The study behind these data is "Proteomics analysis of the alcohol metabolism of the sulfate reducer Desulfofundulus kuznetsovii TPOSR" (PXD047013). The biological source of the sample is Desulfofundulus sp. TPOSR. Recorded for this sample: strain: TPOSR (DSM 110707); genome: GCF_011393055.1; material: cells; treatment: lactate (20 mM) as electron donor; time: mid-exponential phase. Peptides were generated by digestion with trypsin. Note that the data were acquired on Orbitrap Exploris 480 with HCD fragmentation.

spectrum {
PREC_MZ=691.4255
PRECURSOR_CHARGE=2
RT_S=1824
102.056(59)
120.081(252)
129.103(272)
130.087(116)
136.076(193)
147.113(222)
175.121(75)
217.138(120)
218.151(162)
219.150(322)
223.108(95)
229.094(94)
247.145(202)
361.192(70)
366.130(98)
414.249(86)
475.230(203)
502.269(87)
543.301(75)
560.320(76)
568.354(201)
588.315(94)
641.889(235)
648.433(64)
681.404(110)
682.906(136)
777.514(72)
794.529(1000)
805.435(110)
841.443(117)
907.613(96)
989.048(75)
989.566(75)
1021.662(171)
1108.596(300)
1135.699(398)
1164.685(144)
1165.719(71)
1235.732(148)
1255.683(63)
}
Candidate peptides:
  VFNNIPRPLLAK | 0.99
Modified residues: none | Theoretical neutral mass: 1380.8242 Da | Error: +8.9 ppm | Share of listed intensity explained: 70% | Bonds covered: 7 of 11 | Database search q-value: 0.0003 | Cleavage: one end was not made by the enzyme | Order taken from the database: P6-L10
Assignments: immonium F 120.081; y1-H2O 129.103; y1-NH3 130.087; y1 147.113; y2 218.151; a2 219.150; int NN 229.094; b2 247.145; b3 361.192; b4 475.230; a5 560.320; y10++ 568.354; b5 588.315; y11++ 641.889; precursor-NH3++ 682.906; y7 794.529; y8 907.613; y9 1021.662; y10 1135.699; b10 1164.685; b11 1235.732